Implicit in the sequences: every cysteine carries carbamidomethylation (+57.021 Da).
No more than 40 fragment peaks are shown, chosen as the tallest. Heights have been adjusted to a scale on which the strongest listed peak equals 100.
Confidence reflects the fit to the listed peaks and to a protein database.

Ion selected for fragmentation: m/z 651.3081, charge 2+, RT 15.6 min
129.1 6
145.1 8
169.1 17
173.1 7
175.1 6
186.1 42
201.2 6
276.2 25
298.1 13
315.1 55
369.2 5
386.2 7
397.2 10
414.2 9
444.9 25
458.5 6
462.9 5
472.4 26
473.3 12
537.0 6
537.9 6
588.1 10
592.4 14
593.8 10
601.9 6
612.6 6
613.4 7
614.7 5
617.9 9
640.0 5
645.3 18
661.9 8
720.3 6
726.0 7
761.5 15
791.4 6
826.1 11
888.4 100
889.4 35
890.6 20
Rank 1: GQEVPAQGSGDTR
Confidence: 99%
Alternative assignments: n/a
Mods: none
Calculated mass: 1300.6008 Da
Error: +0.7 ppm
Matched intensity: 62%
Cleavages seen: 8 of 12
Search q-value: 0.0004
Source protein: DUF2807 domain-containing protein (N4G62_10735, A0ABU5LRG2)
Position in protein: 31-43
Observed mass: 1300.602 Da
Residues whose order the peaks leave open: G1-Q2, G8-D11
Interpreted peaks: 169.1 = b2-NH3, 175.1 = y1, 186.1 = b2, 276.2 = y2, 298.1 = b3-NH3, 315.1 = b3, 386.2 = a4, 397.2 = b4-NH3, 414.2 = b4, 444.9 = y9++, 592.4 = y6, 720.3 = y7, 791.4 = y8, 888.4 = y9, 889.4 = y9 iso1

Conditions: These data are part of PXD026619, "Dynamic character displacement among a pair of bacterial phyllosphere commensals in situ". Species in the dataset: Rhizobium sp. Leaf68 and Sphingomonas sp. Leaf257. Digestion of the proteins employed trypsin. Instrument: Orbitrap Fusion (fragmentation by HCD). MS2 resolution: low (0.5 m/z tolerance).